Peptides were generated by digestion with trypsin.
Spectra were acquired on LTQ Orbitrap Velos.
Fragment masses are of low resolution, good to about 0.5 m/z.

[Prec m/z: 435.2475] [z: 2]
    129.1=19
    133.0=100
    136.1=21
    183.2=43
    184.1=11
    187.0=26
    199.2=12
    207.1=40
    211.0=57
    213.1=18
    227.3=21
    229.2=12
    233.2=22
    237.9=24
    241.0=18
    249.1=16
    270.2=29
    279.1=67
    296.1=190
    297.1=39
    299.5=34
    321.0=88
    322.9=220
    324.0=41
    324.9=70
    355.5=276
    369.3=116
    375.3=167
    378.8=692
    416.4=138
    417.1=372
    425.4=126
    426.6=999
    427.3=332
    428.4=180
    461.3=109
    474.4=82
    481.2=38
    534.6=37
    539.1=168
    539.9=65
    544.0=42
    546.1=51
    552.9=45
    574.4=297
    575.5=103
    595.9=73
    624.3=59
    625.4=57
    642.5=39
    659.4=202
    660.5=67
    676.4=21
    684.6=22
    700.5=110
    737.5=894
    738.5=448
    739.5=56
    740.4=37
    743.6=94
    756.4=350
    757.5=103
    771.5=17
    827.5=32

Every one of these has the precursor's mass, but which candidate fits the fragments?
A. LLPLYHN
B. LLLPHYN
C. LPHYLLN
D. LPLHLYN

Answer: D, LPLHLYN. Per candidate, the matched b and y ions number 9 for A, 8 for B, 8 for C and 12 for D.

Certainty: almost certain
Fragment ions:
133.0 y1
296.1 y2
659.4 y5
756.4 y6
378.8 y6²⁺
211.0 b2
461.3 b4
574.4 b5
737.5 b6
369.3 b6²⁺
279.1 y2-NH3
183.2 a2
426.6 precursor-H2O²⁺
136.1 immonium Y
575.5 b5 isotope
660.5 y5 isotope
738.5 b6 isotope
757.5 y6 isotope